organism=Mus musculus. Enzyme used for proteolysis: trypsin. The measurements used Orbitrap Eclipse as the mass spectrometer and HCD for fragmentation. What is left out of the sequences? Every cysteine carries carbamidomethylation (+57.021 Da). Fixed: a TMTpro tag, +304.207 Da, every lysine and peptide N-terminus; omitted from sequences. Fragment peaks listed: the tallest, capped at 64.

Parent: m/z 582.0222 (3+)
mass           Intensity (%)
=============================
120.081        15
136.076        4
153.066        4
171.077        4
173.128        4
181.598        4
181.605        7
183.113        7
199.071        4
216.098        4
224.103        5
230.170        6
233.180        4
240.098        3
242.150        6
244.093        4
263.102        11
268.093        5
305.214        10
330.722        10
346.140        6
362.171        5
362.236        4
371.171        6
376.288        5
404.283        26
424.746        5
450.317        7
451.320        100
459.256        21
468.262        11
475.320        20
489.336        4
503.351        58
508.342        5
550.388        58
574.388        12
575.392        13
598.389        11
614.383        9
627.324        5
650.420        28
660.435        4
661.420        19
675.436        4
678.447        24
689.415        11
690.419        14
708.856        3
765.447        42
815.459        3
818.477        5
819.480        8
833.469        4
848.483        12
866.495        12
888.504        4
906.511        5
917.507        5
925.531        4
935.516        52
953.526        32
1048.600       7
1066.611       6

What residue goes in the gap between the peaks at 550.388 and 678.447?
The match is glutamine (Q): gap 128.059, residue mass 128.059.

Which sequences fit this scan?
VVFDTSLQVK
Probability: 99%
Close rivals: none found

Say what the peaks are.
F immonium (120.081); internal LQ (242.150); internal FD (263.102); whole tag (305.214); internal VFD (362.171); a1 (376.288); b1 (404.283); y1 (451.320); b2 (503.351); y2 (550.388); b3 (650.420); y3-H2O (660.435); y3-NH3 (661.420); y3 (678.447); b4 (765.447); b5-H2O (848.483); b5 (866.495); a6 (925.531); b6-H2O (935.516); b6 (953.526); b7-H2O (1048.600); b7 (1066.611)

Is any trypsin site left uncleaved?
There are none.

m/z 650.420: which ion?
The signal at m/z 650.420 is annotated b3: the first 3 residues (VVF), charge 1+.

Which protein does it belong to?
5'-AMP-activated protein kinase subunit gamma-1 (Prkag1, O54950), residues 48 to 57; it is shared, with other genes numbering 1.